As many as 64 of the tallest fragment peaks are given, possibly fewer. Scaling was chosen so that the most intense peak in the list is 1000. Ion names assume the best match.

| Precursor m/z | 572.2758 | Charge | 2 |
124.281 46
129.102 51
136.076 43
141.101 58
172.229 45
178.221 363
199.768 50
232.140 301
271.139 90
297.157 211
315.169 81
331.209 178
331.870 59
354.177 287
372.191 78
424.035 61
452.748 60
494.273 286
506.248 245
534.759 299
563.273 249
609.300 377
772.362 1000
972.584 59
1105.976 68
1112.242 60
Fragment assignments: 232.140 = y2, 331.209 = y3, 494.273 = y4, 609.300 = y5, 772.362 = y6, 372.191 = b2, 354.177 = b2-H2O, 563.273 = prec-H2O++, 136.076 = immonium Y
Best candidate: EK(gg)YDYVGR
Assignment confidence: 0.99
Modified residues: a diglycine remnant of ubiquitin on K2; Formula: C50H74N14O17; Error: +1.2 ppm; Backbone bonds with an ion: 5 of 7; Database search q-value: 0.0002; Order taken from the database: E1-K2, G7-R8

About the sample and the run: Organism(s): Homo sapiens. Recorded for this sample: strain: HEK293T; material: cells; extract: K-ε-GG ubiquitin remnant peptide enrichment. Digested with trypsin. The measurements used Orbitrap Fusion Lumos as the mass spectrometer and HCD for fragmentation.